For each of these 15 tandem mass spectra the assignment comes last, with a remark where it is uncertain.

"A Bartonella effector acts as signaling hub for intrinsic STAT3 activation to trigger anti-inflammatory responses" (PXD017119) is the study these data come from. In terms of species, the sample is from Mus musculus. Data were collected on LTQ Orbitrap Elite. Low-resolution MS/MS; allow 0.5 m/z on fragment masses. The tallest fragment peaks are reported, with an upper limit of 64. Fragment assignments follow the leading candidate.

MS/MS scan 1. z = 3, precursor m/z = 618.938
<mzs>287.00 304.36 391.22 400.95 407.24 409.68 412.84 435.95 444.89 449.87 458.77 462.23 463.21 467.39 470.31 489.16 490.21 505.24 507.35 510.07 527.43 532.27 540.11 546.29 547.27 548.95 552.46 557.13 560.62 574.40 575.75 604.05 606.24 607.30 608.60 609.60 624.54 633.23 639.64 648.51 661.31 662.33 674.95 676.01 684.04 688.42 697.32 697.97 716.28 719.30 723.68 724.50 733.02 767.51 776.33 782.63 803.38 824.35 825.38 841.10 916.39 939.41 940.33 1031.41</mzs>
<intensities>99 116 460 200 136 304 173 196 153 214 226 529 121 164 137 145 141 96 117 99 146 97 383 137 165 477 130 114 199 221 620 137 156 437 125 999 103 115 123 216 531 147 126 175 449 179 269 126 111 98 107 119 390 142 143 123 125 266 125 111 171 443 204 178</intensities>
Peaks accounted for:
661.31,y(6)
462.23,y(4)
548.95,b(10)-H3PO4^2+
391.22,y(3)
684.04,b(13)-H3PO4^2+
939.41,y(8)
733.02,b(13)^2+
409.68,b(8)-H3PO4^2+
697.32,b(12)^2+
824.35,y(7)
458.77,b(8)^2+
648.51,b(12)-H3PO4^2+
449.87,b(8)-H2O^2+
940.33,y(8) isotope
1031.41,b(9)
676.01,y(12)^2+
412.84,y(7)^2+
916.39,b(8)
467.39,b(9)-H3PO4^2+
662.33,y(6) isotope
776.33,b(14)^2+
470.31,y(8)^2+
407.24,b(4)-H3PO4
825.38,y(7) isotope
803.38,b(7)
463.21,y(4) isotope
507.35,b(9)-H2O^2+
633.23,b(11)^2+
716.28,b(6)
841.10,b(15)^2+
505.24,b(4)
Leading candidate: SHS(ph)LPNSLDYAQASER
P(correct): 60%
Lower-ranked matches: S(ph)HSLPNSLDYAQASER - 35%
The doubt is over which residue is modified.
Protein: Regulator of microtubule dynamics protein 3 (Rmdn3, Q3UJU9)

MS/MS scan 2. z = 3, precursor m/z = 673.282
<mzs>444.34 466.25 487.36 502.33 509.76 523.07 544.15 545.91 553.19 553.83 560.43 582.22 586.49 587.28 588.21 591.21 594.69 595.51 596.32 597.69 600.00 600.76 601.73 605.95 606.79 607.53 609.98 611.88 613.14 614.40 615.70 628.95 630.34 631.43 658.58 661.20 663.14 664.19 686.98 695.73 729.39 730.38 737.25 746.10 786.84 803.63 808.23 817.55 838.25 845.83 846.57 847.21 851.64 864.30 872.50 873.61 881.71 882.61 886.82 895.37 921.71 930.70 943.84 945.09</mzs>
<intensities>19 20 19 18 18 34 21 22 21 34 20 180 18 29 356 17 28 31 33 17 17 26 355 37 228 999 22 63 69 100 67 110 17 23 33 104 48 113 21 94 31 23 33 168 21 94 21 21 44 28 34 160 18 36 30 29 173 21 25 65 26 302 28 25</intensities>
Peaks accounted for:
588.21,y(16)-H3PO4^3+
930.70,y(16)^2+
881.71,y(16)-H3PO4^2+
746.10,y(13)^2+
628.95,b(6)
803.63,y(14)^2+
695.73,y(12)^2+
817.55,y(7)
Leading candidate: SASS(ph)DTSEELNSQDSPKR
P(correct): 65%
Lower-ranked matches: SAS(ph)SDTSEELNSQDSPKR - 20%; S(ph)ASSDTSEELNSQDSPKR - 5%
The doubt is over which residue is modified.
Protein: Na(+)/H(+) exchange regulatory cofactor NHE-RF1 (Nherf1, P70441)

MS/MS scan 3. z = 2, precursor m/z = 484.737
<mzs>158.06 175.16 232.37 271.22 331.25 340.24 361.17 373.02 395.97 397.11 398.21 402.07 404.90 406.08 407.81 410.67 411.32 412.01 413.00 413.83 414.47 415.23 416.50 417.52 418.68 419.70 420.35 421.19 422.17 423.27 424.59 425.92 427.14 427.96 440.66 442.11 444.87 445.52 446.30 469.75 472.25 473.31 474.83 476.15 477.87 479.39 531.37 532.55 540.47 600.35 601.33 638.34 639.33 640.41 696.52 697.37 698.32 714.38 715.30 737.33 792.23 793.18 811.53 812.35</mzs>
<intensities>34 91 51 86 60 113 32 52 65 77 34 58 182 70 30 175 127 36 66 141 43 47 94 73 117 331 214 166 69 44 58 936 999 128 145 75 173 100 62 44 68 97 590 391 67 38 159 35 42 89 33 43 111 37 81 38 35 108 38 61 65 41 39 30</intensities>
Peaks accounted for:
427.14,b(4)-H3PO4
476.15,precursor-H2O^2+
420.35,b(3)-H2O
531.37,y(5)
427.96,b(4)-H3PO4 isotope
340.24,b(3)-H3PO4
639.33,b(6)-H3PO4
714.38,y(7)-H3PO4
175.16,y(1)
600.35,y(6)-H3PO4
271.22,b(2)
696.52,b(7)-H3PO4
737.33,b(6)
331.25,y(3)
232.37,y(2)
638.34,b(5)
540.47,b(5)-H3PO4
697.37,b(7)-H3PO4 isotope
715.30,y(7)-H3PO4 isotope
640.41,b(6)-H3PO4 isotope
532.55,y(5) isotope
601.33,y(6)-H3PO4 isotope
Leading candidate: RNS(ph)SLVGR
P(correct): 95%
PTMs: phosphorylation on S3
Molecular formula: C35H66N15O15P
Protein: Dedicator of cytokinesis protein 7 (Dock7, Q8R1A4)

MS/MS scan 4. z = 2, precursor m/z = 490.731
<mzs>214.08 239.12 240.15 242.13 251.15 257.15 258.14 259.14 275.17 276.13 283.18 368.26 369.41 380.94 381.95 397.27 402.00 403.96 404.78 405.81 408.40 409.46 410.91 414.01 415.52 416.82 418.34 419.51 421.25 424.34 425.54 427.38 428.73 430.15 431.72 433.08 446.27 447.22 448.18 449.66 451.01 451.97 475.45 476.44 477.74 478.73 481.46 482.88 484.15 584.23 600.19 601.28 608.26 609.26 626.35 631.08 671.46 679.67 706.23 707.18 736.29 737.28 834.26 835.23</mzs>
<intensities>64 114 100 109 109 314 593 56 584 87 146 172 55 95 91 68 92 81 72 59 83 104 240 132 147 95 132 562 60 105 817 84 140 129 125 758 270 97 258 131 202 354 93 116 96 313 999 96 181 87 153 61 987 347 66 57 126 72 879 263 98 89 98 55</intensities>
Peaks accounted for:
481.46,precursor-H2O^2+
608.26,b(6)-H3PO4
706.23,b(6)
275.17,y(2)
257.15,y(2)-H2O
707.18,b(6) isotope
251.15,b(2)-H2O
424.34,b(4)-H3PO4
736.29,b(7)-H3PO4
834.26,b(7)
397.27,a(3)
835.23,b(7) isotope
Leading candidate: ST(ph)RPSPQK
P(correct): 35%
Lower-ranked matches: STRPS(ph)PQK - 20%; S(ph)TRPSPQK - 15%; RGS(ph)LPDQK - 5%

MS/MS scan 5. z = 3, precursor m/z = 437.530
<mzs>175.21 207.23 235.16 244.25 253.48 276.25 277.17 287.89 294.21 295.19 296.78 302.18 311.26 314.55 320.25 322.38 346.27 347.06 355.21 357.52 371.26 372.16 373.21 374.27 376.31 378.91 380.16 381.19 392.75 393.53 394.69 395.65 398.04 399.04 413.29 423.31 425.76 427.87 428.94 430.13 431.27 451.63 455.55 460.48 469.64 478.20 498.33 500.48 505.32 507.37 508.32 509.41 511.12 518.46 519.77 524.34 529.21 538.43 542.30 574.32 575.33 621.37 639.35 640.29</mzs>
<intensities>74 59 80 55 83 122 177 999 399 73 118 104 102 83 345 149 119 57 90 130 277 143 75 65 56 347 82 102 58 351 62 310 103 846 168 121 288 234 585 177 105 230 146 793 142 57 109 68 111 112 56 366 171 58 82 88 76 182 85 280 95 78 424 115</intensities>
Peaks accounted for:
287.89,b(6)-H3PO4^2+
460.48,y(9)-H3PO4^2+ or y(8)^2+
639.35,y(5)
294.21,b(2)
509.41,y(9)^2+
320.25,y(5)^2+
574.32,b(6)-H3PO4
277.17,b(2)-NH3
413.29,y(3)
276.25,y(2)
640.29,y(5) isotope
505.32,b(5)
575.33,b(6)-H3PO4 isotope
542.30,y(4)
253.48,b(5)^2+
519.77,b(10)-H3PO4^2+
621.37,y(5)-H2O
175.21,y(1)
207.23,y(3)^2+
518.46,b(9)^2+
Leading candidate: HRPGGS(ph)PEHTR
P(correct): 99%
PTMs: phosphorylation on S6
Molecular formula: C50H80N21O19P
Protein: Coiled-coil domain-containing protein 85A (Ccdc85a, Q5SP85)

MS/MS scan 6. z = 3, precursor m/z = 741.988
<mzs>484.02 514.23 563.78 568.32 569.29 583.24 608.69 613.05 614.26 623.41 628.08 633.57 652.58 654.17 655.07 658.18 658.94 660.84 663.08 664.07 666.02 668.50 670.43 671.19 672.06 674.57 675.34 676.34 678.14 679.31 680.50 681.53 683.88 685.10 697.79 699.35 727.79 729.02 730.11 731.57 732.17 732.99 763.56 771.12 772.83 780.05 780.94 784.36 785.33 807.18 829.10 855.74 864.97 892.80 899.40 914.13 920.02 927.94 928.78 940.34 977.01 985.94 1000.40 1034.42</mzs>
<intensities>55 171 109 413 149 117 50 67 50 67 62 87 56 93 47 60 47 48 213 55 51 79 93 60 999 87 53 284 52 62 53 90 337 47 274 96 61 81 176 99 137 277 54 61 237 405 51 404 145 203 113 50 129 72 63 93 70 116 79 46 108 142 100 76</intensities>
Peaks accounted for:
672.06,b(11)-H3PO4^2+
568.32,y(5)
780.05,b(13)-H3PO4^2+
784.36,y(7)
772.83,y(13)^2+
514.23,b(4)
569.29,y(5) isotope
785.33,y(7) isotope
583.24,b(5)-H3PO4
927.94,b(16)-H3PO4^2+
829.10,b(13)^2+
563.78,b(9)-H3PO4^2+
977.01,b(16)^2+
1000.40,y(9)
1034.42,y(17)^2+
899.40,y(8)
679.31,y(6)-H2O
Leading candidate: RLEDS(ph)EREETDSEPQAPR
P(correct): 95%
PTMs: phosphorylation on S5
Molecular formula: C85H139N28O40P
Protein: Battenin (Cln3, Q61124)

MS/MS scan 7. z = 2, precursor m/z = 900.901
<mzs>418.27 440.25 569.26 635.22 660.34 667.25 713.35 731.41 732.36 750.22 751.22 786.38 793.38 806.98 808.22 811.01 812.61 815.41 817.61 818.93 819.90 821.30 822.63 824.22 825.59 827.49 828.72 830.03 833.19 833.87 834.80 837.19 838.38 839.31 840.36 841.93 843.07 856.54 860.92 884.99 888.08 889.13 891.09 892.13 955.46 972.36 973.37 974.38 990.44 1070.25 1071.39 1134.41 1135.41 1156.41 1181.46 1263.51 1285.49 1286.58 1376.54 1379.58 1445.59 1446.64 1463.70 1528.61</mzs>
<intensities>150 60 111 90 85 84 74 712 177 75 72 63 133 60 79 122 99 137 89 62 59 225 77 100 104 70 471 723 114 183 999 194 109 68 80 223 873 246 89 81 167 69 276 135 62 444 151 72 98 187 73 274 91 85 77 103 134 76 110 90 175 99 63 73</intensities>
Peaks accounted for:
731.41,y(7)
972.36,b(8)-H3PO4
1134.41,y(10)
1070.25,b(8)
732.36,y(7) isotope
1445.59,y(13)-H2O
973.37,b(8)-H3PO4 isotope
418.27,y(4)
1285.49,b(11)-H3PO4
569.26,b(5)-H3PO4
1376.54,y(12)
1263.51,y(11)
1446.64,y(13)-H2O isotope
1135.41,y(10) isotope
660.34,y(6)
1156.41,b(10)-H3PO4
667.25,b(5)
1286.58,b(11)-H3PO4 isotope
713.35,y(7)-H2O
1071.39,b(8) isotope
1528.61,b(14)-H3PO4
827.49,b(6)
1463.70,y(13)
955.46,b(7)
440.25,b(4)-H3PO4
Leading candidate: T(ph)RSLEC(cam)QDALETAAR
P(correct): 80%
Lower-ranked matches: TRS(ph)LEC(cam)QDALETAAR - 20%
The doubt is over which residue is modified.
Protein: ATP-binding cassette sub-family C member 5 (Abcc5, Q9R1X5)

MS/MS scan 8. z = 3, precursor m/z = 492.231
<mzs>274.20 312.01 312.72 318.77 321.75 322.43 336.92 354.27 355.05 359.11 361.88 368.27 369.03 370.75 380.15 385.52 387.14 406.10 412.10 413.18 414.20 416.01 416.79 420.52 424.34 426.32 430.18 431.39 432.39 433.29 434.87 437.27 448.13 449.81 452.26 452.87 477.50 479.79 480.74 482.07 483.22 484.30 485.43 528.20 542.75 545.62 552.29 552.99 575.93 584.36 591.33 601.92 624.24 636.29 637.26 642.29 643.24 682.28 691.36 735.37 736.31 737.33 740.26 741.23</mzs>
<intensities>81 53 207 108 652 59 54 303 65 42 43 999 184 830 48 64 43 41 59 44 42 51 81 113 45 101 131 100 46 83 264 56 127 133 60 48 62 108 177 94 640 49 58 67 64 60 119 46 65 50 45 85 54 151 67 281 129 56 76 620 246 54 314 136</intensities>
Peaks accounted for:
368.27,b(7)^2+
370.75,y(6)^2+
321.75,y(6)-H3PO4^2+
735.37,b(7)
740.26,y(6)
736.31,b(7) isotope
636.29,b(6)
741.23,y(6) isotope
430.18,y(4)-H3PO4
552.29,b(11)-H3PO4^2+
420.52,y(7)^2+
318.77,b(6)^2+
274.20,y(2)
416.79,b(8)^2+
528.20,y(4)
637.26,b(6) isotope
Leading candidate: HRPSTGVPDSS(ph)VR
P(correct): 75%
Lower-ranked matches: HRPSTGVPDS(ph)SVR - 20%
The doubt is over which residue is modified.
Protein: 1-phosphatidylinositol 4,5-bisphosphate phosphodiesterase beta-3 (Plcb3, P51432)

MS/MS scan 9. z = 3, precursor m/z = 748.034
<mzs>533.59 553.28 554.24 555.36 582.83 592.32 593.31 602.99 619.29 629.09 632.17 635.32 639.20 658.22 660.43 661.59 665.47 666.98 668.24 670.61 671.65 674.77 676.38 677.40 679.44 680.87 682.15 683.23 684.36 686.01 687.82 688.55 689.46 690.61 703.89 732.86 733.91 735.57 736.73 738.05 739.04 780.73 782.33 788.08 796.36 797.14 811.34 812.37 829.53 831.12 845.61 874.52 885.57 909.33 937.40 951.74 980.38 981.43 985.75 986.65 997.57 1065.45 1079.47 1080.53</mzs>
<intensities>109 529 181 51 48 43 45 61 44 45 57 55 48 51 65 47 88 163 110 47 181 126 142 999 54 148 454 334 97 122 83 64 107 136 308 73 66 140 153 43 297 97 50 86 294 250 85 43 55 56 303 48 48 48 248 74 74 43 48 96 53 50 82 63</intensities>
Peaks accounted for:
553.28,y(5)
682.15,y(6)
845.61,b(15)^2+
796.36,b(15)-H3PO4^2+
937.40,y(17)^2+
554.24,y(5) isotope
780.73,b(14)^2+ or y(14)^2+
811.34,y(7)
1079.47,b(10)
980.38,b(9)
1080.53,b(10) isotope
1065.45,y(10)-H3PO4
981.43,b(9) isotope
812.37,y(7) isotope
Leading candidate: DRPVSQPSLVGS(ph)KEEPPPSR
P(correct): 98%
PTMs: phosphorylation on S12
Molecular formula: C92H153N28O35P
Protein: Serine/threonine-protein kinase WNK1 (Wnk1, P83741)

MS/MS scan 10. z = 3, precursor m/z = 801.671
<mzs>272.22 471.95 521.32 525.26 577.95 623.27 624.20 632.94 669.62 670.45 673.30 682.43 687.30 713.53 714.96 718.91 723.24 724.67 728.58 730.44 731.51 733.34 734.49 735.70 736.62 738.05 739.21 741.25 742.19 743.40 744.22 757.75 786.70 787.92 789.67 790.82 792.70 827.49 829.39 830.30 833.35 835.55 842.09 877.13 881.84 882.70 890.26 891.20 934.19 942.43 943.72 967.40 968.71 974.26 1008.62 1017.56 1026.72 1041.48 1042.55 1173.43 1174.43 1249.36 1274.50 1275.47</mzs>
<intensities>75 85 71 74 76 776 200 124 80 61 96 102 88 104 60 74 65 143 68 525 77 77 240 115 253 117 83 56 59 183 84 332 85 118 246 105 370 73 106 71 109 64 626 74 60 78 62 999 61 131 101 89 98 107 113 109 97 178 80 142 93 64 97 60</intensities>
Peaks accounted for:
891.20,b(15)^2+
623.27,y(5)
842.09,b(15)-H3PO4^2+
730.44,b(6)
624.20,y(5) isotope
1041.48,b(9)
942.43,b(8)
632.94,y(11)-H3PO4^2+
787.92,y(13)^2+
1017.56,b(18)-H3PO4^2+
829.39,b(7)
713.53,b(13)-H3PO4^2+
943.72,y(16)^2+
1026.72,y(18)-H3PO4^2+ or y(17)^2+
967.40,y(8)
471.95,b(8)^2+
1042.55,b(9) isotope
733.34,y(6)-H2O
731.51,b(6) isotope
577.95,b(10)^2+
272.22,y(2)
525.26,y(5)-H3PO4
718.91,b(12)^2+
521.32,b(9)^2+
830.30,b(7) isotope
1249.36,y(10)
934.19,b(17)-H3PO4^2+
881.84,b(15)-H2O^2+
Leading candidate: RPPS(ph)PDVIVLS(ph)DSEQPSS(ph)PR
P(correct): 85%
Lower-ranked matches: RPPS(ph)PDVIVLS(ph)DSEQPS(ph)SPR - 10%
The doubt is over which residue is modified.
PTMs: phosphorylation on S4, phosphorylation on S11 and phosphorylation on S18
Molecular formula: C92H154N27O42P3
Protein: Transcriptional repressor p66 alpha (Gatad2a, Q8CHY6)

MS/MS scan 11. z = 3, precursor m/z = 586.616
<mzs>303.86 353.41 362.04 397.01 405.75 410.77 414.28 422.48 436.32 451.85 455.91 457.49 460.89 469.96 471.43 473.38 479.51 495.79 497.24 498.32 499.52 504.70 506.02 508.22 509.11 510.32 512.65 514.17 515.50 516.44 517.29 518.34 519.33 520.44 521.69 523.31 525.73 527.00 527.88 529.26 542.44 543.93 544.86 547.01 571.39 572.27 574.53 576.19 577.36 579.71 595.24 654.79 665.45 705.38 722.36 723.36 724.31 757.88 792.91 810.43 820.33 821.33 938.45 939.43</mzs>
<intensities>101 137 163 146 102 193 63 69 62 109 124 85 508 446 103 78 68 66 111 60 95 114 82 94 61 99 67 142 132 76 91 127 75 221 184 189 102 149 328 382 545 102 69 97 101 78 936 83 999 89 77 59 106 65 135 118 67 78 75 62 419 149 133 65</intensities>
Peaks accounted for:
460.89,b(9)-H2O^2+
469.96,b(9)^2+
820.33,y(7)
410.77,y(7)^2+
523.31,b(5)
821.33,y(7) isotope
722.36,y(7)-H3PO4
938.45,b(9)
518.34,y(9)^2+ or b(10)^2+
497.24,y(5)-H3PO4
665.45,b(13)-H3PO4^2+
405.75,b(8)^2+
757.88,b(15)-H3PO4^2+
595.24,y(5)
939.43,b(9) isotope
810.43,b(8)
Leading candidate: RGAHTTVSQPQPS(ph)PSK
P(correct): 95%
PTMs: phosphorylation on S13
Molecular formula: C70H117N24O27P
Protein: NCK-interacting protein with SH3 domain (Nckipsd, Q9ESJ4)

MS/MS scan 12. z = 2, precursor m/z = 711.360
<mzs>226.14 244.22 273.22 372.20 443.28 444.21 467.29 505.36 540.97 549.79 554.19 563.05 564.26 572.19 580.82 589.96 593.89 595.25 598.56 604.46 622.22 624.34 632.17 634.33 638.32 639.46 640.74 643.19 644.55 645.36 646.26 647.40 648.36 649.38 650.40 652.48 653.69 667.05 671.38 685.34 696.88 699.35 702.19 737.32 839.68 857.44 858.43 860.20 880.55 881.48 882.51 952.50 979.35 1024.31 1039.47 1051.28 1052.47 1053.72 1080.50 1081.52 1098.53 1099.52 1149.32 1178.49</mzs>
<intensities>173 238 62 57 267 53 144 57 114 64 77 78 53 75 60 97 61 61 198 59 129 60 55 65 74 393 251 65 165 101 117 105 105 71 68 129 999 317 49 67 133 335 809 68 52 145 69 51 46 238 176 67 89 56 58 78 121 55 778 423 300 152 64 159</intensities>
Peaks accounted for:
702.19,precursor-H2O^2+
1080.50,b(11)-H3PO4
1081.52,b(11)-H3PO4 isotope
639.46,b(6)-H3PO4
443.28,y(5)
881.48,b(8)-H3PO4
244.22,y(2)
226.14,y(2)-H2O
1178.49,b(11)
857.44,y(9)
467.29,b(4)-H3PO4
622.22,b(5)
540.97,b(11)-H3PO4^2+
979.35,b(8)
572.19,y(6)
858.43,y(9) isotope
737.32,b(6)
952.50,b(9)-H3PO4
685.34,y(7)
604.46,b(5)-H2O
1039.47,y(11)-H3PO4
372.20,y(4)
505.36,b(10)-H3PO4^2+
1024.31,y(10)
444.21,y(5) isotope
Leading candidate: RKLS(ph)GDLEAGAPK
P(correct): 99%
PTMs: phosphorylation on S4
Molecular formula: C57H101N18O22P
Protein: Treacle protein (Tcof1, O08784)

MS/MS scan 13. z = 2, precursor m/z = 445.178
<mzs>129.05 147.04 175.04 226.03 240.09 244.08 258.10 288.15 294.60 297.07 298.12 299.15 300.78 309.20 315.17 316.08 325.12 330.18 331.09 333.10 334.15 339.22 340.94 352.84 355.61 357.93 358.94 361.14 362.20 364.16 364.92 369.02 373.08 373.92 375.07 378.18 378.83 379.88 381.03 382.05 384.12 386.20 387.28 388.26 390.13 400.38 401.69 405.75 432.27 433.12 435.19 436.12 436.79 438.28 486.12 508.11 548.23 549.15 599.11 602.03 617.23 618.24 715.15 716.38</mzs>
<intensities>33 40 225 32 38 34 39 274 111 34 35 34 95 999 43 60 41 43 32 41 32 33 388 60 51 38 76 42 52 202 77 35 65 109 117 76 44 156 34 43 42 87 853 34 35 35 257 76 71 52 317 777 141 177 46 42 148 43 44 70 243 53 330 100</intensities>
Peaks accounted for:
309.20,y(5)-H3PO4^2+ or b(6)-H3PO4^2+
436.12,precursor-H2O^2+
715.15,y(5) or b(6)
288.15,y(2)
401.69,y(6)^2+
617.23,b(6)-H3PO4 or y(5)-H3PO4
175.04,b(2) or y(1)
548.23,y(4)
375.07,b(4)-H3PO4
602.03,b(5)
549.15,y(4) isotope
147.04,a(2)
244.08,b(3)-H3PO4
Leading candidate: SSS(ph)MEIR
P(correct): 98%
PTMs: phosphorylation on S3
Molecular formula: C31H57N10O16PS
Protein: Guanine nucleotide exchange factor for Rab-3A (Rab3il1, Q8VDV3)

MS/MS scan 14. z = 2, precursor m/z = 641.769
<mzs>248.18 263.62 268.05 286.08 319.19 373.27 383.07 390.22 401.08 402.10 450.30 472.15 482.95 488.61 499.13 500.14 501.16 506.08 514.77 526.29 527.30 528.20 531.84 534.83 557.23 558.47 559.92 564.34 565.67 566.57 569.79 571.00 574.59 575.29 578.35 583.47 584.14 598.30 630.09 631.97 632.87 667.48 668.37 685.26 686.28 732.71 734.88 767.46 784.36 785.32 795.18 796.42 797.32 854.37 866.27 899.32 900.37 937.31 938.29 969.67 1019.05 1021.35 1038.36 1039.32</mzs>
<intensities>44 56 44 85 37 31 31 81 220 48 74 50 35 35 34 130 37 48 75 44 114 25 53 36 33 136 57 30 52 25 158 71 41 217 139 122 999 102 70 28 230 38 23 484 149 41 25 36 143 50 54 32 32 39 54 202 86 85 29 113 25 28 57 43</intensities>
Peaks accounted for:
685.26,y(7)
632.87,precursor-H2O^2+
401.08,b(4)-H3PO4
899.32,y(9)
686.28,y(7) isotope
784.36,y(8)
558.47,y(11)^2+
500.14,b(5)-H3PO4
527.30,y(5)
598.30,y(6) or b(5)
900.37,y(9) isotope
937.31,b(10)-H3PO4
286.08,b(3)-H3PO4
390.22,y(4)
1038.36,b(11)-H3PO4
795.18,b(8)-H3PO4
866.27,b(9)-H3PO4
785.32,y(8) isotope
402.10,b(4)-H3PO4 isotope
248.18,y(2)
1039.32,b(11)-H3PO4 isotope
319.19,y(3)
501.16,b(5)-H3PO4 isotope
767.46,y(8)-NH3
499.13,b(4)
373.27,y(4)-NH3
938.29,b(10)-H3PO4 isotope
528.20,y(5) isotope
Leading candidate: S(ph)SEDVSAHAATK
P(correct): 75%
Lower-ranked matches: SS(ph)EDVSAHAATK - 20%
The doubt is over which residue is modified.
Protein: SH2B adapter protein 2 (Sh2b2, Q9JID9)

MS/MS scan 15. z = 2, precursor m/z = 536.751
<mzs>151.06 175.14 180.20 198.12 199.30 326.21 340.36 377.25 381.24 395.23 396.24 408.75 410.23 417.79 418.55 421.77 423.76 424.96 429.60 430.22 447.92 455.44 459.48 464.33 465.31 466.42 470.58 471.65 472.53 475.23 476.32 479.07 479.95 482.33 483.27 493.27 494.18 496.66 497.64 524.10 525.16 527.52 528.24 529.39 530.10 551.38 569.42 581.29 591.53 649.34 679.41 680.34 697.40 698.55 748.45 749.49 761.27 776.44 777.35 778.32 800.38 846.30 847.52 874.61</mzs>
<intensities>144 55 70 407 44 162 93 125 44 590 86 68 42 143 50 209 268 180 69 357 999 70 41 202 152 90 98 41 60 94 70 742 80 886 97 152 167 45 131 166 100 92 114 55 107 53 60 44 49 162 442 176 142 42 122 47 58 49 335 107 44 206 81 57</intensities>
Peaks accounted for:
482.33,y(4)
679.41,y(6)-H3PO4
198.12,b(2)-H3PO4
777.35,y(6)
846.30,y(7)-H3PO4
680.34,y(6)-H3PO4 isotope
649.34,y(5)
326.21,b(3)-H3PO4
493.27,b(4)-H3PO4
778.32,y(6) isotope
483.27,y(4) isotope
340.36,y(6)-H3PO4^2+
175.14,y(1)
551.38,y(5)-H3PO4
800.38,b(7)-H3PO4
Leading candidate: KS(ph)KS(ph)PPLR
P(correct): 99%
PTMs: phosphorylation on S2 and phosphorylation on S4
Molecular formula: C40H75N13O17P2
Protein: Serine/threonine-protein kinase PRP4 homolog (Prp4k, Q61136)